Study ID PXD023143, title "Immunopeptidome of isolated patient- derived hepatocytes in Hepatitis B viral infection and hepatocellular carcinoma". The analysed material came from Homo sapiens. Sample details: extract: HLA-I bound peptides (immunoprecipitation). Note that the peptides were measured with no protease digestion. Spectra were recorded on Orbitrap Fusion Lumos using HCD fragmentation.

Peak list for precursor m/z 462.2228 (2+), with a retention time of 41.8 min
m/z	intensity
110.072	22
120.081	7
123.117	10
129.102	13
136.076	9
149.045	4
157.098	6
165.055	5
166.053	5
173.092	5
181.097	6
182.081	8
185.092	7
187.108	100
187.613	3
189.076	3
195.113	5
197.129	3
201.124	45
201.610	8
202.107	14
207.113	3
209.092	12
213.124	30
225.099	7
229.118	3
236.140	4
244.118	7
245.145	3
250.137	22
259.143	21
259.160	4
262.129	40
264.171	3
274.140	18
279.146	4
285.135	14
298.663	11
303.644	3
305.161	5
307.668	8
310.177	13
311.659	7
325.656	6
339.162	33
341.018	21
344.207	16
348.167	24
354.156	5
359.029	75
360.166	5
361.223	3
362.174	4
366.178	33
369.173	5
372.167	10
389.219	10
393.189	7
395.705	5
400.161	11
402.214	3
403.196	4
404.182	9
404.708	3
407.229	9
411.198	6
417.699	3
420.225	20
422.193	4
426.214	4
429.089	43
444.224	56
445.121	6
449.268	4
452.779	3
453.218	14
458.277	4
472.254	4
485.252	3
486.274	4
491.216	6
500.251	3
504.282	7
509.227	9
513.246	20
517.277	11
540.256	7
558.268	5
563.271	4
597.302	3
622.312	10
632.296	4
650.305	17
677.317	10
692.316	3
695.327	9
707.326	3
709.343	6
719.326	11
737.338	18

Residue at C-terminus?
Alanine (A)

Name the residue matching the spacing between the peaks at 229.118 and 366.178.
The two peaks differ by 137.060; this matches histidine (H), residue mass 137.059.

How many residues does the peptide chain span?
Residue count: 8.

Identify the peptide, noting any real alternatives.
DIHFHSPA [0.99]

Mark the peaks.
110.072: imm(H)
120.081: imm(F)
187.108: y2
201.124: a2
229.118: b2
274.140: y3
325.656: b5^2
339.162: y6-18^2
348.167: y6^2
354.156: internal-FHS-18
360.166: b6-18^2
366.178: b3
369.173: b6^2
372.167: internal-FHS
393.189: y4-18
395.705: y7-18^2
404.708: y7^2
411.198: y4
417.699: b7^2
422.193: internal-HFH
453.218: precursor-18^2
485.252: a4
509.227: internal-HFHS
513.246: b4
540.256: y5-18
558.268: y5
622.312: a5
632.296: b5-18
650.305: b5
677.317: y6-18
695.327: y6
709.343: a6
719.326: b6-18
737.338: b6